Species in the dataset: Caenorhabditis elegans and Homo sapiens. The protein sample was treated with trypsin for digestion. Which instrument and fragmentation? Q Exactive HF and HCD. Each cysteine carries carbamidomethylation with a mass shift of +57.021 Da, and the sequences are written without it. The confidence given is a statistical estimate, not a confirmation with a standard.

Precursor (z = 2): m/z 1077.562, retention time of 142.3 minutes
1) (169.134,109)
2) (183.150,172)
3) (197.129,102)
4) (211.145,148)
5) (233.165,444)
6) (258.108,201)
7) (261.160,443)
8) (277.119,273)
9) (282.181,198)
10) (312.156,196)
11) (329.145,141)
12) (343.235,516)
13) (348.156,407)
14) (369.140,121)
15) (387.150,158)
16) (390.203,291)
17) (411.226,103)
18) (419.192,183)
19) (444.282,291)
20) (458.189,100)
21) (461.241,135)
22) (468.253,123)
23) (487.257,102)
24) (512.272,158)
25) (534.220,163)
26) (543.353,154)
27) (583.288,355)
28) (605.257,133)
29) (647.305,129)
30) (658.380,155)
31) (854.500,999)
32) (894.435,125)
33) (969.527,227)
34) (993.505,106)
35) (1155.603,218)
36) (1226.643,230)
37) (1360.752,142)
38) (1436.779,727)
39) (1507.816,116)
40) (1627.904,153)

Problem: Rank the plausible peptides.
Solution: IFEAADAPIAWDPVDVTPVK
Chance of being right: 99%
Could also be: none

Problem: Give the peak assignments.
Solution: 169.13: PV-CO internal; 183.15: PI-CO internal; 197.13: PV internal; 211.15: PI internal; 233.17: a2; 258.11: AAD internal; 261.16: b2; 277.12: FE internal; 282.18: API internal; 312.16: DPV internal; 329.15: AADA internal; 343.24: y3; 348.16: FEA internal; 387.15: EAAD internal; 390.20: b3; 411.23: PVDV internal; 419.19: FEAA internal; 444.28: y4; 461.24: b4; 512.27: PVDVT internal; 543.35: y5; 583.29: PIAWD internal; 647.31: b6; 658.38: y6; 854.50: y8; 969.53: y9; 1155.60: y10; 1226.64: y11; 1436.78: y13; 1507.82: y14

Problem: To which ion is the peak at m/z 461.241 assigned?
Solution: The signal at m/z 461.241 is annotated b4: the first 4 residues (IFEA), charge 1+.

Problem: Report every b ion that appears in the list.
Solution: b2, b3, b4 and b6.

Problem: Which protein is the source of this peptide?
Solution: Probable isocitrate dehydrogenase [NAD] subunit alpha, mitochondrial (idha-1, Q93714, Caenorhabditis elegans), residues 46 to 65.